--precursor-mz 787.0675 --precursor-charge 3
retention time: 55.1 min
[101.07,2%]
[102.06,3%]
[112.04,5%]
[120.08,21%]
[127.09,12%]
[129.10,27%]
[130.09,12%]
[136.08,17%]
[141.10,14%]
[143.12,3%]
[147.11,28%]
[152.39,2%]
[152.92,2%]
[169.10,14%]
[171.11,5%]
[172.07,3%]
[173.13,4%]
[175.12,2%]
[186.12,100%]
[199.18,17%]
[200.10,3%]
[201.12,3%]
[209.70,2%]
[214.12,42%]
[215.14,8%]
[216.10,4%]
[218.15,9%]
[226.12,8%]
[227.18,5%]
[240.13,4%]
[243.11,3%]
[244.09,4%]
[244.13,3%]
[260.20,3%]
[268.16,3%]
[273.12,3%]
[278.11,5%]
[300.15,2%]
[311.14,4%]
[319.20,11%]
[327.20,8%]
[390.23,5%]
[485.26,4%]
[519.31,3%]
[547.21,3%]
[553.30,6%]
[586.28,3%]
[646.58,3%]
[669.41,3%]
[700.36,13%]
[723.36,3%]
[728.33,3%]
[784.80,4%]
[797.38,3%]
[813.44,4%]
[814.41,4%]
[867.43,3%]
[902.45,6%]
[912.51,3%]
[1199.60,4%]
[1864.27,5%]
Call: NVLENTGIDKDTM(+15.99)VIFYATAK
Assignment confidence: 0.99
Molecular formula: C104H167N25O35S
Theoretical neutral mass: 2358.1777 Da
Mass error: +1.3 ppm
Protein: Rhodanese domain-containing protein (TPE_1769, S6A0L5)
Protein positions: 247-267
Neutral mass: 2358.181 Da
Stretches of unproven order: N1-V2, E4-I15
Peak annotations: 147.11 -> y1 | 218.15 -> y2 | 319.20 -> y3 | 390.23 -> y4 | 553.30 -> y5 | 700.36 -> y6 | 214.12 -> b2 | 327.20 -> b3 | 129.10 -> y1-H2O | 130.09 -> y1-NH3 | 201.12 -> y2-NH3 | 186.12 -> a2 | 143.12 -> int GI-CO | 171.11 -> int GI | 216.10 -> int NT | 244.09 -> int EN | 244.13 -> int DK | 273.12 -> int NTG | 311.14 -> int FY | 102.06 -> E immonium | 120.08 -> F immonium | 136.08 -> Y immonium

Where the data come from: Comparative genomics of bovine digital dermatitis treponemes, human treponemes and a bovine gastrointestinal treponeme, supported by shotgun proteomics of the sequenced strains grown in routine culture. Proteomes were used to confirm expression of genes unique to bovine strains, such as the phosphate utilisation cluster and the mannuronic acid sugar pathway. Sample conditions: organism: Treponema pedis; material: cell pellet. Proteolytic enzyme: trypsin. Spectra were acquired on Q Exactive.